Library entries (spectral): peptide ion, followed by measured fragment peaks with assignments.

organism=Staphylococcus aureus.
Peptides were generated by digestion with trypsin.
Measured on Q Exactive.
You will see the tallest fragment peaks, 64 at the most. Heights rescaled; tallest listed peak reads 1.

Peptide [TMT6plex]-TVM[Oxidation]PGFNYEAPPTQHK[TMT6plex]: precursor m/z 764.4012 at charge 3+
> {101.071, 0.03} <imm. Q>
> {102.055, 0.04} <imm. E>
> {110.072, 0.04} <imm. H>
> {120.081, 0.13} <imm. F>
> {136.076, 0.24} <imm. Y>
> {141.102, 0.03}
> {155.081, 0.03} <int(PG)>
> {175.119, 0.03}
> {230.170, 0.19} <intact tag>
> {248.181, 0.06}
> {250.119, 0.04} <int(NY-CO)>
> {262.119, 0.03} <int(FN)>
> {274.155, 0.03}
> {278.114, 0.04} <int(NY)>
> {293.113, 0.04} <int(YE)>
> {296.160, 0.03} <int(PPT)>
> {331.218, 0.06} <b1>
> {376.276, 0.26} <y1>
> {402.292, 0.06} <a2>
> {407.156, 0.03} <int(NYE)>
> {416.193, 0.12} <int(PGFN)>
> {424.219, 0.04} <int(PPTQ)>
> {430.286, 0.16} <b2>
> {485.329, 0.02}
> {513.333, 0.37} <y2>
> {533.283, 0.03}
> {534.235, 0.03}
> {561.279, 0.04} <int(PPTQH)>
> {571.296, 0.03}
> {577.322, 0.55} <b3>
> {579.255, 0.02} <int(PGFNY)>
> {623.383, 0.05} <y3-H2O>
> {624.366, 0.05} <y3-NH3>
> {641.393, 0.06} <y3>
> {667.400, 0.07} <b5-CH4SO>
> {708.299, 0.03} <int(PGFNYE)>
> {724.430, 0.04} <y4-H2O>
> {731.396, 0.07} <b5>
> {741.336, 0.02}
> {742.441, 0.14} <y4>
> {752.425, 0.03}
> {786.471, 0.03}
> {814.467, 0.06} <b6-CH4SO>
> {821.484, 0.04} <y5-H2O>
> {839.494, 0.45} <y5>
> {850.469, 0.05} <a6>
> {878.465, 0.10} <b6>
> {918.535, 0.05} <y6-H2O>
> {921.305, 0.02}
> {928.510, 0.12} <b7-CH4SO>
> {936.547, 1.00} <y6>
> {992.507, 0.13} <b7>
> {1007.583, 0.08} <y7>
> {1049.365, 0.02}
> {1091.572, 0.08} <b8-CH4SO>
> {1145.731, 0.06}
> {1155.571, 0.11} <b8>
> {1192.621, 0.02}
> {1220.615, 0.09} <b9-CH4SO>
> {1284.615, 0.05} <b9>
> {1291.654, 0.06} <b10-CH4SO>
> {1355.648, 0.04} <b10>
> {1461.785, 0.15}
> {2264.315, 0.14}
Match probability: 99%

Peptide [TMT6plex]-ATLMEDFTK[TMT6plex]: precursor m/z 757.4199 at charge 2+
> {100.100, 0.02}
> {120.081, 0.02} <imm. F>
> {173.149, 0.06}
> {175.156, 0.03}
> {176.159, 0.06}
> {186.153, 0.04}
> {188.159, 0.08}
> {215.139, 0.02} <int(TL)>
> {229.166, 0.02}
> {230.170, 1.00} <intact tag>
> {273.212, 0.26} <a1>
> {301.207, 0.43} <b1>
> {313.243, 0.02}
> {358.228, 0.08}
> {358.263, 0.02} <y1-H2O>
> {374.260, 0.11} <a2>
> {376.117, 0.03} <int(MED)>
> {376.275, 0.37} <y1>
> {384.244, 0.04} <b2-H2O>
> {402.255, 0.51} <b2>
> {443.317, 0.02}
> {471.312, 0.05}
> {477.323, 0.26} <y2>
> {487.343, 0.14} <a3>
> {497.328, 0.06} <b3-H2O>
> {515.339, 0.44} <b3>
> {580.364, 0.02}
> {606.380, 0.02} <y3-H2O>
> {618.384, 0.06} <a4>
> {624.391, 0.70} <y3>
> {646.378, 0.30} <b4>
> {722.390, 0.02} <y4-NH3>
> {739.417, 0.27} <y4>
> {747.427, 0.07} <a5>
> {775.421, 0.25} <b5>
> {792.447, 0.02}
> {793.430, 0.02}
> {818.463, 0.03}
> {846.421, 0.02}
> {850.450, 0.05} <y5-H2O>
> {868.460, 0.23} <y5>
> {872.439, 0.03} <b6-H2O>
> {890.447, 0.77} <b6>
> {999.500, 0.31} <y6>
> {1009.522, 0.07} <a7>
> {1037.516, 0.18} <b7>
> {1094.548, 0.04}
> {1110.569, 0.03} <a8>
> {1112.585, 0.17} <y7>
> {1120.555, 0.03} <b8-H2O>
> {1138.563, 0.12} <b8>
> {1156.573, 0.08}
> {1169.604, 0.02}
> {1195.619, 0.02} <y8-H2O>
> {1213.633, 0.23} <y8>
> {1266.658, 0.02}
> {1284.668, 0.17}
> {1311.686, 0.02}
> {1337.693, 0.03}
> {1338.692, 0.08}
> {1355.706, 0.29}
> {1467.824, 0.02}
> {1469.805, 0.14}
> {1495.820, 0.17}
Match probability: 99%

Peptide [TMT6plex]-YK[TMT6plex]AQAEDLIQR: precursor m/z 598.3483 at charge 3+
> {101.071, 0.07} <imm. Q>
> {110.071, 0.10}
> {112.087, 0.05} <imm. R-NH3>
> {115.087, 0.02}
> {116.071, 0.04}
> {154.061, 0.02}
> {158.092, 0.05} <y1-NH3>
> {173.150, 0.02}
> {175.119, 0.39} <y1>
> {176.159, 0.03}
> {188.159, 0.03}
> {230.170, 0.34} <intact tag>
> {242.149, 0.02} <int(IQ)>
> {248.180, 0.10}
> {268.140, 0.05}
> {286.151, 0.11} <y2-NH3>
> {303.177, 0.05} <y2>
> {365.238, 0.04} <a1>
> {376.275, 0.02}
> {393.233, 0.07} <b1>
> {399.234, 0.02} <y3-NH3>
> {400.275, 0.03}
> {416.261, 0.04} <y3>
> {501.323, 0.06}
> {529.345, 0.42} <y4>
> {589.397, 0.06}
> {614.407, 0.03}
> {632.349, 0.02}
> {722.495, 0.06} <a2>
> {728.450, 0.03}
> {750.491, 0.07} <b2>
> {793.533, 0.05} <a3>
> {809.444, 0.03}
> {817.955, 0.19}
> {821.527, 0.06} <b3>
> {844.451, 0.09} <y7>
> {872.463, 0.02}
> {921.591, 0.07} <a4>
> {949.586, 0.17} <b4>
> {972.511, 0.04} <y8>
> {992.629, 0.03} <a5>
> {1020.624, 0.08} <b5>
> {1043.547, 0.08} <y9>
> {1106.566, 0.04}
> {1121.673, 0.03} <a6>
> {1149.666, 0.09} <b6>
> {1178.658, 0.02}
> {1192.714, 0.03}
> {1225.637, 0.03}
> {1264.692, 1.00} <b7>
> {1287.736, 0.09}
> {1338.722, 0.03}
> {1349.783, 0.04} <a8>
> {1377.776, 0.29} <b8>
> {1400.804, 0.07} <y10>
> {1476.779, 0.04}
> {1478.779, 0.07}
> {1482.798, 0.04}
> {1490.859, 0.07} <b9>
> {1545.825, 0.06}
> {1563.867, 0.08}
> {1618.886, 0.07}
> {1635.904, 0.47}
> {1776.010, 0.06}
Match probability: 99%

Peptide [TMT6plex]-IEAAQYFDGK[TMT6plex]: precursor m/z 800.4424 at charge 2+
> {110.071, 0.04}
> {113.060, 0.24}
> {117.091, 0.07}
> {133.086, 0.53}
> {136.076, 0.02} <imm. Y>
> {157.086, 0.06}
> {173.149, 0.05}
> {175.096, 0.05}
> {175.119, 0.03}
> {175.156, 0.03}
> {176.159, 0.07}
> {177.112, 0.11}
> {186.153, 0.03}
> {188.159, 0.05}
> {201.112, 0.03}
> {221.095, 0.05}
> {229.167, 0.02}
> {230.170, 0.95} <intact tag>
> {248.180, 0.09}
> {315.259, 0.26} <a1>
> {321.111, 0.03}
> {343.254, 0.31} <b1>
> {376.275, 0.13} <y1>
> {400.182, 0.02} <int(EAAQ)>
> {432.293, 0.02}
> {433.297, 1.00} <y2>
> {444.301, 0.10} <a2>
> {472.296, 0.44} <b2>
> {473.328, 0.04}
> {515.339, 0.07} <a3>
> {543.334, 0.31} <b3>
> {548.323, 0.17} <y3>
> {586.376, 0.05} <a4>
> {614.370, 0.31} <b4>
> {631.397, 0.06}
> {644.345, 0.02}
> {654.378, 0.07}
> {672.412, 0.03}
> {695.392, 0.22} <y4>
> {714.433, 0.09} <a5>
> {742.428, 0.39} <b5>
> {757.403, 0.09}
> {819.420, 0.02}
> {858.455, 0.22} <y5>
> {877.497, 0.06}
> {968.503, 0.03} <y6-H2O>
> {969.485, 0.06} <y6-NH3>
> {986.513, 0.10} <y6>
> {1024.565, 0.02} <a7>
> {1052.560, 0.08} <b7>
> {1057.550, 0.15} <y7>
> {1128.588, 0.16} <y8>
> {1151.625, 0.03}
> {1167.587, 0.34} <b8>
> {1224.608, 0.03} <b9>
> {1239.623, 0.03} <y9-H2O>
> {1242.618, 0.04}
> {1257.630, 0.21} <y9>
> {1308.753, 0.15}
> {1370.714, 0.08}
> {1424.730, 0.04}
> {1427.735, 0.03}
> {1441.750, 0.17}
> {1581.865, 0.07}
Match probability: 99%

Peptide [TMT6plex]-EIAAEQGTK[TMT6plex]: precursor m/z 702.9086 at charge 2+
> {155.126, 0.03}
> {173.150, 0.06}
> {175.119, 0.02}
> {175.156, 0.04}
> {185.128, 0.02} <int(IA)>
> {186.153, 0.04}
> {188.159, 0.07}
> {201.087, 0.02} <int(AE)>
> {229.167, 0.03}
> {230.170, 1.00} <intact tag>
> {248.181, 0.05}
> {313.244, 0.02}
> {330.270, 0.02}
> {331.218, 0.29} <a1>
> {358.210, 0.02}
> {359.213, 0.95} <b1>
> {376.276, 0.35} <y1>
> {444.302, 0.23} <a2>
> {471.314, 0.02}
> {472.297, 0.50} <b2>
> {477.324, 0.14} <y2>
> {497.307, 0.04}
> {497.641, 0.02}
> {505.318, 0.03}
> {515.341, 0.07} <a3>
> {534.345, 0.44} <y3>
> {543.334, 0.58} <b3>
> {586.376, 0.05} <a4>
> {587.427, 0.03}
> {614.371, 0.42} <b4>
> {624.346, 0.02}
> {633.320, 0.02}
> {644.393, 0.06} <y4-H2O>
> {645.377, 0.11} <y4-NH3>
> {662.403, 0.35} <y4>
> {680.897, 0.08}
> {715.419, 0.09} <a5>
> {743.413, 0.46} <b5>
> {760.443, 0.07}
> {773.435, 0.07} <y5-H2O>
> {791.446, 0.30} <y5>
> {818.476, 0.03}
> {843.476, 0.07} <a6>
> {862.483, 0.39} <y6>
> {871.472, 0.26} <b6>
> {915.507, 0.02} <y7-H2O>
> {928.493, 0.13} <b7>
> {933.520, 0.54} <y7>
> {981.614, 0.09}
> {985.514, 0.02}
> {1001.554, 0.04}
> {1028.588, 0.03} <y8-H2O>
> {1029.541, 0.09} <b8>
> {1029.636, 0.02}
> {1046.604, 0.33} <y8>
> {1047.550, 0.08}
> {1157.636, 0.03}
> {1175.644, 0.20}
> {1228.670, 0.04}
> {1229.660, 0.09}
> {1232.666, 0.06}
> {1246.677, 0.36}
> {1342.771, 0.04}
> {1386.794, 0.18}
Match probability: 99%